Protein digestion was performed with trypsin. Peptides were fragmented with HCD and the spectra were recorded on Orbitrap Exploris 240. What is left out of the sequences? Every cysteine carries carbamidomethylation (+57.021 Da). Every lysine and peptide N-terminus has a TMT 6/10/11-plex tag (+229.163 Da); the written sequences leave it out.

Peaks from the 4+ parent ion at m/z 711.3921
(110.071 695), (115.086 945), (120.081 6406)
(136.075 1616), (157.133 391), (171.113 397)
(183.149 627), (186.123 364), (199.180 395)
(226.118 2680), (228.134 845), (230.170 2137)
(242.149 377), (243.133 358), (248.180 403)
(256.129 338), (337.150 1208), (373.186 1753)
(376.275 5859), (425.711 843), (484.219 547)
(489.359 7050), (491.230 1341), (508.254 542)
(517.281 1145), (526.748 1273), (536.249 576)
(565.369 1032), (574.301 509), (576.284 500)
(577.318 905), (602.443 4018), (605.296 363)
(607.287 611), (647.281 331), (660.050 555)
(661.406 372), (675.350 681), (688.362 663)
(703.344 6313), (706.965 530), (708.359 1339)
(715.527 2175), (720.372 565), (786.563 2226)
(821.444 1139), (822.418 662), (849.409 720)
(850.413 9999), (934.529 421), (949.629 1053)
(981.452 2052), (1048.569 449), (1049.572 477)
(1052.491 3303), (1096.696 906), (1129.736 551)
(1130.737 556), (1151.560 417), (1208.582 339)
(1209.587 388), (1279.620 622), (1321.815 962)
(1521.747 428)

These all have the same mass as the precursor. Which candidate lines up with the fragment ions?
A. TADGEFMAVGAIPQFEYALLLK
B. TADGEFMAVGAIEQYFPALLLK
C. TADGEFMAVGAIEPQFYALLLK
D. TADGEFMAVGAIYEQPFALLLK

Option C, TADGEFMAVGAIEPQFYALLLK.

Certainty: very high
Matched peaks:
b6 850.413
y2 489.359
imm(F) 120.081
b5 703.344
y1 376.275
y3 602.443
b8 1052.491
internal PQ 226.118
y5 786.563
y4 715.527
whole tag 230.170
b7 981.452
internal PQF 373.186
imm(Y) 136.075
b3 517.281
y6 949.629
y9 1321.815
y7 1096.696
internal AVG 228.134
a5 675.350
a6 822.418
b11 1279.620
internal PQFYA 607.287
internal PQFY 536.249
internal PQFYAL 720.372
b4 574.301
b13 1521.747
b9 1151.560
internal AV 171.113
b10 13C 1209.587
internal GAI 242.149
y9(2+) 661.406
internal IE 243.133
b10 1208.582